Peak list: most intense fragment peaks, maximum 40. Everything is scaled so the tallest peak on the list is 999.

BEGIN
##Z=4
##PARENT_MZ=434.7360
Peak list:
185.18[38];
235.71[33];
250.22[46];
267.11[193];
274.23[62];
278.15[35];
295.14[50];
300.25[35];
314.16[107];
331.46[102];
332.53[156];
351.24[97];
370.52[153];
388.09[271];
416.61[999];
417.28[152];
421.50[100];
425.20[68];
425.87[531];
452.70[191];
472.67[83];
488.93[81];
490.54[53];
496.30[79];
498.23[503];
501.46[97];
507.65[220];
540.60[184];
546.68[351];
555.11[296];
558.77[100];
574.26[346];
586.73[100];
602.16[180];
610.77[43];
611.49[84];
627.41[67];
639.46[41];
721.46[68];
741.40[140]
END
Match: K[+8.0142]LTFENYGLDPEK[+8.0142]R[+10.0083] (99%)
Chemical formula: C59[13C]18H120N12[15N]8O24
Calculated mass: 1734.9151 Da
Mass error: -0.1 ppm
Matched intensity: 41%
Bond coverage: 7 of 13
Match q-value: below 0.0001
Source protein: Transketolase (tkt, P66962)
Organism: Staphylococcus aureus
Marked peaks: y1 = 185.18 | b2 = 250.22 | y4++ = 274.23 | b5++ = 314.16 | b3 = 351.24 | y7++ = 416.61 | b7++ = 452.70 | y12+++ = 496.30 | b4 or y8++ = 498.23 | y9++ = 555.11 | y10-H2O++ = 610.77 | b5 = 627.41 | b6 = 741.40

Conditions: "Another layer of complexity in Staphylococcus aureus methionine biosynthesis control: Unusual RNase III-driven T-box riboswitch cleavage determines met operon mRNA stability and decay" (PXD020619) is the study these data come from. Species sampled: Staphylococcus aureus subsp. aureus str. Newman. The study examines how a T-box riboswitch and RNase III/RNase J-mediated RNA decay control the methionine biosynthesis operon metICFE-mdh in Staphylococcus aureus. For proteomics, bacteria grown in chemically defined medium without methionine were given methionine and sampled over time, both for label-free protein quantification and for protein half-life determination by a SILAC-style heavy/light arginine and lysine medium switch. The sample: strain: Newman; material: cells; medium: chemically defined medium without methionine; treatment: methionine addition after methionine deprivation; dose: 10 mM methionine. Proteins were digested with trypsin. The fragment scans are low resolution (about ±0.5 m/z).